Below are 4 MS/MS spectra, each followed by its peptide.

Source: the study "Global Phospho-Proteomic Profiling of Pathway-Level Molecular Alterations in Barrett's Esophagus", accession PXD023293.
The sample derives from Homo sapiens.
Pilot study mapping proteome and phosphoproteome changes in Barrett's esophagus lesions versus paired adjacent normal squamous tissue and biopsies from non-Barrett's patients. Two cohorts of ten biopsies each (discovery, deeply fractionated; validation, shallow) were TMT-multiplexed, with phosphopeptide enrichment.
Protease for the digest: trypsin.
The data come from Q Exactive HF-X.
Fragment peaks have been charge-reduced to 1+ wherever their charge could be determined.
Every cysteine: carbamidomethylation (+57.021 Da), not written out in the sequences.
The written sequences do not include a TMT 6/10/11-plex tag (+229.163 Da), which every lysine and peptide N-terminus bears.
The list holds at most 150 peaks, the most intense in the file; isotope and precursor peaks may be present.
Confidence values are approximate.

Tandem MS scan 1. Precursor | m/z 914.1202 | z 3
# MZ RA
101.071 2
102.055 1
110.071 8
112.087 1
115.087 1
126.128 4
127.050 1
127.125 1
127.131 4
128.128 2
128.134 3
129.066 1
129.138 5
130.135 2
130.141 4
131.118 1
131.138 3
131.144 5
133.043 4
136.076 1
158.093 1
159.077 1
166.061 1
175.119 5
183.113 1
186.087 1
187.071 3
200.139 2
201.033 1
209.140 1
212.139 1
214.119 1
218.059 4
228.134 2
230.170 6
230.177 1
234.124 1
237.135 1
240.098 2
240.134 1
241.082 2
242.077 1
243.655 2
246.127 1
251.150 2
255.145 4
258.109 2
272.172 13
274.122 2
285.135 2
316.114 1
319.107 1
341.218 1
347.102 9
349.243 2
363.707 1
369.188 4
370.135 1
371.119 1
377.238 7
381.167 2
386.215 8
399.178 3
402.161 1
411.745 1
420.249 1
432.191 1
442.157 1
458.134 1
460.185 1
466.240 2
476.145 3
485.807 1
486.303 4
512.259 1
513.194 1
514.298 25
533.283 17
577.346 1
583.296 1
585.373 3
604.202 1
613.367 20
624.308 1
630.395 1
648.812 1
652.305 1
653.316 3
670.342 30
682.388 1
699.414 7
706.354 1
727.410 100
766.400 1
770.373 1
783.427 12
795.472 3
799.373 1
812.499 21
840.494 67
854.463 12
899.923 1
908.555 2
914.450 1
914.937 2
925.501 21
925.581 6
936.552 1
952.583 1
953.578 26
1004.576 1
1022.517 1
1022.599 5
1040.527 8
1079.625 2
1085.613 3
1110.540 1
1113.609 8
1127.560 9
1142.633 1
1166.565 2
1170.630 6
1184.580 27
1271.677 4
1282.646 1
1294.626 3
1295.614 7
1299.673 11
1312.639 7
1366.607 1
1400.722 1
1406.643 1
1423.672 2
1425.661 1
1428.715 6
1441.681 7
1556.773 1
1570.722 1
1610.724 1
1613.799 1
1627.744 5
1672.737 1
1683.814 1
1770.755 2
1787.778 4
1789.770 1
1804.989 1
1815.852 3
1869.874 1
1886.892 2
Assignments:
| m/z | ion |
|---|---|
| 175.119 | y1 +R |
| 272.172 | y2 +P |
| 386.215 | y3 +N |
| 533.283 | y4 +F |
| 670.342 | y5 +H |
| 783.427 | y6 +L |
| 854.463 | y7 +A |
| 925.501 | y8 +A |
| 1040.527 | y9 +D |
| 1127.560 | y10 +S |
| 1184.580 | y11 +G |
| 1312.639 | y12 +Q |
| 1441.681 | y13 +E |
| 1570.722 | y14 +E |
| 1627.744 | y15 +G |
| 1787.778 | y16 +C |
| 377.238 | b1 +F |
| 514.298 | b2 +H |
| 613.367 | b3 +V |
| 727.410 | b4 +N |
| 840.494 | b5 +L |
| 953.578 | b6 +L |
| 1113.609 | b7 +C |
| 1170.630 | b8 +G |
| 1299.673 | b9 +E |
| 1428.715 | b10 +E |
| 1556.773 | b11 +Q |
| 1613.799 | b12 +G |
| 1815.852 | b14 +SD |
| 1886.892 | b15 +A |
| 158.093 | y1-NH3 |
| 255.145 | y2-NH3 |
| 369.188 | y3-NH3 |
| 653.316 | y5-NH3 |
| 766.400 | y6-NH3 |
| 1022.517 | y9-H2O |
| 512.259 | y9-NH3²⁺ |
| 1110.540 | y10-NH3 |
| 1166.565 | y11-H2O |
| 1294.626 | y12-H2O |
| 1295.614 | y12-NH3 |
| 1423.672 | y13-H2O |
| 1610.724 | y15-NH3 |
| 1770.755 | y16-NH3 |
| 411.745 | b5-H2O²⁺ |
| 936.552 | b6-NH3 |
| 1282.646 | b9-NH3 |
| 706.354 | b10-NH3²⁺ |
| 770.373 | b11-NH3²⁺ |
| 1683.814 | b13-NH3 |
| 899.923 | b14-NH3²⁺ |
| 1869.874 | b15-NH3 |
| 349.243 | a1 |
| 486.303 | a2 |
| 585.373 | a3 |
| 699.414 | a4 |
| 812.499 | a5 |
| 925.581 | a6 |
| 1085.613 | a7 |
| 1142.633 | a8 |
| 1271.677 | a9 |
| 1400.722 | a10 |
| 159.077 | int(GE-CO) |
| 186.087 | int(QG) |
| 187.071 | int(GE) |
| 200.139 | int(NL-CO) |
| 209.140 | int(HV-CO) |
| 214.119 | int(VN) |
| 218.059 | int(CG) |
| 228.134 | int(NL) |
| 237.135 | int(HV) |
| 240.098 | int(EQ-H2O) |
| 246.127 | int(LC-CO) |
| 251.150 | int(LH) |
| 258.109 | int(EQ) |
| 274.122 | int(LC) |
| 285.135 | int(HF) |
| 316.114 | int(GEE) |
| 341.218 | int(NLL) |
| 347.102 | int(CGE) |
| 399.178 | int(HFN) |
| 402.161 | int(EQGS) |
| 460.185 | int(LCGE) |
| 476.145 | int(CGEE) |
| 101.071 | immonium Q |
| 102.055 | immonium E |
| 110.071 | immonium H |
| 112.087 | immonium R-NH3 |
| 133.043 | immonium C(cam) |
| 230.170 | tag ion |
| 126.128 | reporter |
| 127.125 | reporter |
| 127.131 | reporter |
| 128.128 | reporter |
| 128.134 | reporter |
| 129.138 | reporter |
| 130.135 | reporter |
| 130.141 | reporter |
| 131.138 | reporter |
| 131.144 | reporter |
Candidate sequences:
- FHVNLLCGEEQGSDAALHFNPR: 99%
Modifications: only the fixed ones; Stretches of unproven order: none

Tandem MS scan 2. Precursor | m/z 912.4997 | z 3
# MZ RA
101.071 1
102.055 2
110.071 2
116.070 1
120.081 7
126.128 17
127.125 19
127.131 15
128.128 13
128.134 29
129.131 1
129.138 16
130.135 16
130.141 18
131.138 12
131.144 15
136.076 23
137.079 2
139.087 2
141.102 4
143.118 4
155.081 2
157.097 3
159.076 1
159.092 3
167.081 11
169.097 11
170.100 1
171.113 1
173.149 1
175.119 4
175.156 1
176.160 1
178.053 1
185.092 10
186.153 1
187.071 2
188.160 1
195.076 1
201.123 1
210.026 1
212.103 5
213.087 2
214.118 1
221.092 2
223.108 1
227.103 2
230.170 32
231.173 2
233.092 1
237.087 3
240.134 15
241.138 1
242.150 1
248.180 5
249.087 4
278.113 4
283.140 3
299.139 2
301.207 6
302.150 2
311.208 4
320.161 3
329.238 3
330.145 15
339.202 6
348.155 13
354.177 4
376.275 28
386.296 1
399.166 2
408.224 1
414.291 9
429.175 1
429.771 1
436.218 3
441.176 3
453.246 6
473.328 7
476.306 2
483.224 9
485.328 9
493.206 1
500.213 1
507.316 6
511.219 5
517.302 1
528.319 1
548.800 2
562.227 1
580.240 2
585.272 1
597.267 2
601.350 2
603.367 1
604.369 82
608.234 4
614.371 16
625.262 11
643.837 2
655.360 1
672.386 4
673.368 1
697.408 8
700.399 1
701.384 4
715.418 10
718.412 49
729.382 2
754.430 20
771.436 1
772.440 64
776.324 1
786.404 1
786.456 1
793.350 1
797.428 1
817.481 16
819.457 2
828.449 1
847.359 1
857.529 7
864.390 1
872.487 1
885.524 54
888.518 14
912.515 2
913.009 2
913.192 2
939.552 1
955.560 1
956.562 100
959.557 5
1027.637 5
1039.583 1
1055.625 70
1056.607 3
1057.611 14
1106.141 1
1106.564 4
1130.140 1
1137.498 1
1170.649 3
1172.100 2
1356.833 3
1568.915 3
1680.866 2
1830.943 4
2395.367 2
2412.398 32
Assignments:
| m/z | ion |
|---|---|
| 376.275 | y1 +K |
| 507.316 | y2 +M |
| 604.369 | y3 +P |
| 718.412 | y4 +N |
| 817.481 | y5 +V |
| 888.518 | y6 +A |
| 959.557 | y7 +A |
| 1056.607 | y8 +P |
| 1170.649 | y9 +N |
| 1680.866 | y13 |
| 301.207 | b1 +A |
| 414.291 | b2 +L |
| 485.328 | b3 +A |
| 614.371 | b4 +E |
| 715.418 | b5 +T |
| 772.440 | b6 +G |
| 885.524 | b7 +I |
| 956.562 | b8 +A |
| 1055.625 | b9 +V |
| 700.399 | y4-H2O |
| 701.384 | y4-NH3 |
| 1039.583 | y8-NH3 |
| 697.408 | b5-H2O |
| 754.430 | b6-H2O |
| 1830.943 | b16-NH3 |
| 386.296 | a2 |
| 857.529 | a7 |
| 1027.637 | a9 |
| 141.102 | int(PA-CO) |
| 143.118 | int(GI-CO) |
| 157.097 | int(PS-CO) |
| 159.076 | int(TG) |
| 167.081 | int(PS-H2O) |
| 169.097 | int(PA) |
| 171.113 | int(GI) |
| 185.092 | int(PS) |
| 212.103 | int(NP) |
| 214.118 | int(VN) |
| 240.134 | int(PAA) |
| 242.150 | int(GIA) |
| 278.113 | int(YN) |
| 283.140 | int(NPA) |
| 330.145 | int(PSY-H2O) |
| 339.202 | int(PAAV) |
| 348.155 | int(PSY) |
| 354.177 | int(NPAA) |
| 441.176 | int(YYN) |
| 453.246 | int(PAAVN) |
| 511.219 | int(PSYY) |
| 625.262 | int(PSYYN) |
| 102.055 | immonium E |
| 136.076 | immonium Y |
| 230.170 | tag ion |
| 126.128 | reporter |
| 127.125 | reporter |
| 127.131 | reporter |
| 128.128 | reporter |
| 128.134 | reporter |
| 129.131 | reporter |
| 129.138 | reporter |
| 130.135 | reporter |
| 130.141 | reporter |
| 131.138 | reporter |
| 131.144 | reporter |
| 137.079 | immonium Y 13C |
| 170.100 | int(PA) 13C |
| 231.173 | tag ion 13C |
| 241.138 | int(PAA) 13C |
Candidate sequences:
- ALAETGIAVPSYYNPAAVNPMK: 99%
Modifications: only the fixed ones; Stretches of unproven order: P10-Y13

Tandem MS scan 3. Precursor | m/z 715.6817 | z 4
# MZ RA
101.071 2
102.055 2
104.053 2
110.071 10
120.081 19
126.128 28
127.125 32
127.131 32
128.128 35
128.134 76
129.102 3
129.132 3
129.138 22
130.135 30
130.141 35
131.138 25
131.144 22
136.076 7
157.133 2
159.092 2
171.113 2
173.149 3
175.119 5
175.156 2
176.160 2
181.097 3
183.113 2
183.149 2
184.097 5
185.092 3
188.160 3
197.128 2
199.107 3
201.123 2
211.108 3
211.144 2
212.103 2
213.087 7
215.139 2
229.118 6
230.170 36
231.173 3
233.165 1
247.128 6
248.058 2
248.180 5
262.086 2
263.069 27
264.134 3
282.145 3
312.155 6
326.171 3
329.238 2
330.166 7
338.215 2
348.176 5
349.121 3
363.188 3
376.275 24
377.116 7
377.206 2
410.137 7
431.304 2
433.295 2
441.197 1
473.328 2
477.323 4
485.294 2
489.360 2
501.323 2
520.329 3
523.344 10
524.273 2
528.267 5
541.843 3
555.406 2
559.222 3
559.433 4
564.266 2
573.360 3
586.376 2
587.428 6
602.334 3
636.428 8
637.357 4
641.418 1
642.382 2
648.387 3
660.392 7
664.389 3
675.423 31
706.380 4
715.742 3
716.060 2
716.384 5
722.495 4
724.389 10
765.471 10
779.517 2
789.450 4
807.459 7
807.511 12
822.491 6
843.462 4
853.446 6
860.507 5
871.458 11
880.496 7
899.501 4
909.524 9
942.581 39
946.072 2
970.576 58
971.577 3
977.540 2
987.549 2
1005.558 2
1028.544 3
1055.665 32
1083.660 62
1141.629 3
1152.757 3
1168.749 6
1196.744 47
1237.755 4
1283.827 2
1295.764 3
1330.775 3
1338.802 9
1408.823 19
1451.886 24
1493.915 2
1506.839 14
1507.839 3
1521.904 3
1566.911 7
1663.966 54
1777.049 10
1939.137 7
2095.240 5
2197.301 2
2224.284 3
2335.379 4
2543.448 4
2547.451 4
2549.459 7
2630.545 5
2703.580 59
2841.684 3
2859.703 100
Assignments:
| m/z | ion |
|---|---|
| 376.275 | y1 +K |
| 523.344 | y2 +F |
| 636.428 | y3 +L |
| 765.471 | y4 +E |
| 880.496 | y5 +D |
| 1237.755 | y6 +K |
| 1338.802 | y7 +T |
| 1451.886 | y8 +I |
| 1566.911 | y9 +D |
| 1663.966 | y10 +P |
| 1777.049 | y11 +L |
| 587.428 | b1 +K |
| 807.511 | b3 +YG |
| 970.576 | b4 +Y |
| 1083.660 | b5 +I |
| 1196.744 | b6 +L |
| 1408.823 | b8 +PD |
| 1521.904 | b9 +I |
| 2095.240 | b12 +TKD |
| 2224.284 | b13 +E |
| 559.433 | a1 |
| 722.495 | a2 |
| 779.517 | a3 |
| 942.581 | a4 |
| 1055.665 | a5 |
| 1168.749 | a6 |
| 1493.915 | a9 |
| 2859.703 | prec |
| 312.155 | int(DIT-H2O) |
| 326.171 | int(LPD) |
| 330.166 | int(DIT) |
| 602.334 | int(KDE) |
| 899.501 | int(PDITKD) |
| 102.055 | immonium E |
| 120.081 | immonium F |
| 136.076 | immonium Y |
| 230.170 | tag ion |
| 126.128 | reporter |
| 127.125 | reporter |
| 127.131 | reporter |
| 128.128 | reporter |
| 128.134 | reporter |
| 129.132 | reporter |
| 129.138 | reporter |
| 130.135 | reporter |
| 130.141 | reporter |
| 131.138 | reporter |
| 131.144 | reporter |
| 231.173 | tag ion 13C |
| 971.577 | b4 13C |
Candidate sequences:
- KYGYILPDITKDELFK: 99%
Modifications: only the fixed ones; Stretches of unproven order: Y2-G3

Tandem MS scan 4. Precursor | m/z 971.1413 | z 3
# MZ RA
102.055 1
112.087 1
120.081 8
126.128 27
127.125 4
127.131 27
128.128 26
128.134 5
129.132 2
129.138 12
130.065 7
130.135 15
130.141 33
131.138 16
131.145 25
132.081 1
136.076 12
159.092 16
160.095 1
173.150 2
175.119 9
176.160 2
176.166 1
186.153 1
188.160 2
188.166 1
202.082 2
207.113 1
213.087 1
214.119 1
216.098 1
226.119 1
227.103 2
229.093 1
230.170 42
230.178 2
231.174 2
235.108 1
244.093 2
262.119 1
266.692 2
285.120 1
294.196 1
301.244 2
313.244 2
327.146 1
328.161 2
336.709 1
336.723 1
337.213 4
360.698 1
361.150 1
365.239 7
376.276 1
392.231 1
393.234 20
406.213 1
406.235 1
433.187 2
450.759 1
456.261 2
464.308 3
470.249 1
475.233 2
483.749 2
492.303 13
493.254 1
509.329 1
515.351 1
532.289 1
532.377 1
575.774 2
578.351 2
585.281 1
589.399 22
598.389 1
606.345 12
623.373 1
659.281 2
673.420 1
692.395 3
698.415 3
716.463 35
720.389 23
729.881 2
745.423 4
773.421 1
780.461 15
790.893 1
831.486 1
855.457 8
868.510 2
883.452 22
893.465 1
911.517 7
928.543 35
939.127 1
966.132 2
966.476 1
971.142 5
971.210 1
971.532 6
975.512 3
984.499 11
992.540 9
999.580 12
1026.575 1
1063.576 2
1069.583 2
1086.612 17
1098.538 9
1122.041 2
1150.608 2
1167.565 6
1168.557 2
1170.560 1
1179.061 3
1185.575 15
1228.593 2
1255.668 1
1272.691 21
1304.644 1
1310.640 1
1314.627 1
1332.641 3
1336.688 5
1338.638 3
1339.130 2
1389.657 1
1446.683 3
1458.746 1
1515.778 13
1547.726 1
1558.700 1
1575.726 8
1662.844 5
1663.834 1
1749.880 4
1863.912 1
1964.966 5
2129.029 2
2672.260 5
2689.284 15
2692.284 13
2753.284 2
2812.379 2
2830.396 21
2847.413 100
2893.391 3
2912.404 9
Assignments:
| m/z | ion |
|---|---|
| 175.119 | y1 +R |
| 532.377 | y2 +K |
| 266.692 | y2²⁺ |
| 780.461 | y4 +TM(ox) |
| 992.540 | y6 +PD |
| 1063.576 | y7 +A |
| 532.289 | y7²⁺ |
| 1150.608 | y8 +S |
| 1336.688 | y9 +W |
| 393.234 | b1 +Y |
| 492.303 | b2 +V |
| 606.345 | b3 +N |
| 720.389 | b4 +N |
| 883.452 | b5 +Y |
| 984.499 | b6 +T |
| 1098.538 | b7 +N |
| 1185.575 | b8 +S |
| 1332.641 | b9 +F |
| 1389.657 | b10 +G |
| 1446.683 | b11 +G |
| 1575.726 | b12 +E |
| 515.351 | y2-NH3 |
| 716.463 | y4-CH4SO |
| 831.486 | y5-CH4SO |
| 928.543 | y6-CH4SO |
| 975.512 | y6-NH3 |
| 999.580 | y7-CH4SO |
| 1086.612 | y8-CH4SO |
| 1272.691 | y9-CH4SO |
| 1458.746 | y11-CH4SO |
| 1515.778 | y12-CH4SO |
| 1662.844 | y13-CH4SO |
| 1749.880 | y14-CH4SO |
| 1863.912 | y15-CH4SO |
| 1964.966 | y16-CH4SO |
| 1167.565 | b8-H2O |
| 1314.627 | b9-H2O |
| 1558.700 | b12-NH3 |
| 365.239 | a1 |
| 464.308 | a2 |
| 578.351 | a3 |
| 692.395 | a4 |
| 855.457 | a5 |
| 1304.644 | a9 |
| 1547.726 | a12 |
| 971.142 | prec³⁺ |
| 244.093 | int(GGE) |
| 262.119 | int(FGG) |
| 328.161 | int(VNN) |
| 102.055 | immonium E |
| 112.087 | immonium R-NH3 |
| 120.081 | immonium F |
| 136.076 | immonium Y |
| 159.092 | immonium W |
| 230.170 | tag ion |
| 126.128 | reporter |
| 127.125 | reporter |
| 127.131 | reporter |
| 128.128 | reporter |
| 128.134 | reporter |
| 129.132 | reporter |
| 129.138 | reporter |
| 130.135 | reporter |
| 130.141 | reporter |
| 131.138 | reporter |
| 131.145 | reporter |
| 160.095 | immonium W 13C |
| 231.174 | tag ion 13C |
| 1663.834 | y13-CH4SO 13C |
Candidate sequences:
- YVNNYTNSFGGEWSAPDTM(ox)KR: 99%
Modifications: oxidation on M19; Stretches of unproven order: P16-D17, T18-M19